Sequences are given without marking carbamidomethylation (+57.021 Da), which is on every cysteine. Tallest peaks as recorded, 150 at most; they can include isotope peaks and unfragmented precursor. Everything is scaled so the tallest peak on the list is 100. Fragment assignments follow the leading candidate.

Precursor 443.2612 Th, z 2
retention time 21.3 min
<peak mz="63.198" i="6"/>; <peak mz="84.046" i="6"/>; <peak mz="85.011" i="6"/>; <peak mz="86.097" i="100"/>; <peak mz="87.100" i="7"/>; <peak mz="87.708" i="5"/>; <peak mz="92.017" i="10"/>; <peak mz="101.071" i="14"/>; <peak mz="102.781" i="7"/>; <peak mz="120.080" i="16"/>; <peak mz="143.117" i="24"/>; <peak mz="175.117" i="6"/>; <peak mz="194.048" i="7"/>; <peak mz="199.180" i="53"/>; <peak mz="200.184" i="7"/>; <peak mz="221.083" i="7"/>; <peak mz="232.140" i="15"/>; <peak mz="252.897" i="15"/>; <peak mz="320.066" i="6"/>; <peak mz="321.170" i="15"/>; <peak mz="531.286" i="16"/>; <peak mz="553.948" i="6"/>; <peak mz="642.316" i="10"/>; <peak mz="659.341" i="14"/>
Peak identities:
86.10,immonium L/I
199.18,a2
531.29,y5
321.17,y6-H2O^2+
232.14,y2
659.34,y6
101.07,immonium Q
642.32,y6-NH3
200.18,a2 iso1
87.10,immonium L/I iso1
175.12,y1
84.05,immonium E-H2O
Candidates, best first:
* IIQGIEGR, 0.99
Theoretical neutral mass: 884.5080 Da | Error: -0.1 ppm | Bonds covered: 4 of 7 | Taxon: Streptococcus pneumoniae

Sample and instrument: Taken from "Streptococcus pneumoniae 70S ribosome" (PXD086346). Organism: Streptococcus pneumoniae TIGR4. Purified 70S ribosomes were lysed in LDS buffer with nuclease. 20 µg of protein was run partway into a 10% Bis-Tris gel and Coomassie stained. Each lane was cut into three slices and digested with trypsin. LC-MS/MS on a Q Exactive HF. The sample: strain: TIGR4; material: purified 70S ribosome; genotype: wild type; extract: in-gel trypsin digest, three gel slices. Digestion protease: trypsin. Instrument of acquisition: Q Exactive HF.